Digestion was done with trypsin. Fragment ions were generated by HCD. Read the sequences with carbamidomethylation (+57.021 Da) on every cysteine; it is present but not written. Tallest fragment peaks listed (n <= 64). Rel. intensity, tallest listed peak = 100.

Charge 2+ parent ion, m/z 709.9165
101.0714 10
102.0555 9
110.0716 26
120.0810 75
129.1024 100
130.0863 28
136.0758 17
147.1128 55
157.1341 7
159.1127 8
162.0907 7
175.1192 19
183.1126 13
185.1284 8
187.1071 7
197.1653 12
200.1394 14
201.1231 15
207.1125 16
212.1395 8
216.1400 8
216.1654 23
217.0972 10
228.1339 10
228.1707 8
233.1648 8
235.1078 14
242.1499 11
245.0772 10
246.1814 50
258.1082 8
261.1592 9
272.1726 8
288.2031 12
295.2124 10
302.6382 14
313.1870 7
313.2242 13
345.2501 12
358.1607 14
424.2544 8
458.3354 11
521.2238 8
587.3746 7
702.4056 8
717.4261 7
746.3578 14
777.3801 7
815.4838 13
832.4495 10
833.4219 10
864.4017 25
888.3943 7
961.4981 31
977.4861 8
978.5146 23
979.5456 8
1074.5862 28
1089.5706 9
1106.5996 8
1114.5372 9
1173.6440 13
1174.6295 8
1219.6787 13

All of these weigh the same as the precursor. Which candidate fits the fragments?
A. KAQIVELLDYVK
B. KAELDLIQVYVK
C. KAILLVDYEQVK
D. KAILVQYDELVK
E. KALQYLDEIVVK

KALQYLDEIVVK, listed as E. Matched b and y ions by option: 5 for A, 5 for B, 7 for C, 7 for D and 16 for E.

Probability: 0.99
Peaks accounted for: 147.1128: y1 +K; 246.1814: y2 +V; 345.2501: y3 +V; 458.3354: y4 +I; 587.3746: y5 +E; 702.4056: y6 +D; 815.4838: y7 +L; 1106.5996: y9 +QY; 1219.6787: y10 +L; 200.1394: b2 +KA; 313.2242: b3 +L; 717.4261: b6 +QYL; 832.4495: b7 +D; 961.4981: b8 +E; 1074.5862: b9 +I; 1173.6440: b10 +V; 129.1024: y1-H2O; 130.0863: y1-NH3; 228.1707: y2-H2O; 1089.5706: y9-NH3; 183.1126: b2-NH3; 295.2124: b3-H2O; 424.2544: b4-NH3; 313.1870: ALQ internal; 358.1607: LDE internal; 521.2238: YLDE internal; 101.0714: imm. Q; 102.0555: imm. E; 136.0758: imm. Y